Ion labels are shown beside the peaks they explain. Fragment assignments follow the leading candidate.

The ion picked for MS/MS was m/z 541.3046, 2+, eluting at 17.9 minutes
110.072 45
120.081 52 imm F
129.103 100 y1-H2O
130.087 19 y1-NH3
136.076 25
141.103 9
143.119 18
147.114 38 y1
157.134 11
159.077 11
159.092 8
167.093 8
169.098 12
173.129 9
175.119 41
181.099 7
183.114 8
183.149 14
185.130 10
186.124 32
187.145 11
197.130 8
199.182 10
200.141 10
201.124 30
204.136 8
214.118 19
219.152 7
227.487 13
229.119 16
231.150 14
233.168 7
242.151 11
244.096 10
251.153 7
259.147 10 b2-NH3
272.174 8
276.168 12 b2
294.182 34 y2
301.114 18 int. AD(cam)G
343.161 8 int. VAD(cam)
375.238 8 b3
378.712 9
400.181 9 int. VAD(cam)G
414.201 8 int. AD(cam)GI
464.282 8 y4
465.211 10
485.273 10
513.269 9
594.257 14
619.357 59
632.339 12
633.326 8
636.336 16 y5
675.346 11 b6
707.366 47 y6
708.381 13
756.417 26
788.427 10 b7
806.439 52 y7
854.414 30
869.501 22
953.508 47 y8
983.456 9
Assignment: KFVAD(cam)GIFK (90%)
Modifications: carbamidomethylation on D5
Molecular formula: C52H80N12O13
Monoisotopic mass: 1080.5968 Da
Precursor error: -2.0 ppm
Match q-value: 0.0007
Source protein: Small ribosomal subunit protein uS3 (RPS3, P23396)
Residues: 10-18
Organism: Homo sapiens
Measured neutral mass: 1080.595 Da
Order taken from the database: none

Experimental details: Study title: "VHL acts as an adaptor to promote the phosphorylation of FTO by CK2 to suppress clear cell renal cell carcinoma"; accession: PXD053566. Organism: Homo sapiens. Proteins were proteolysed with trypsin. MS2 spectra: HCD, acquired on Q Exactive HF.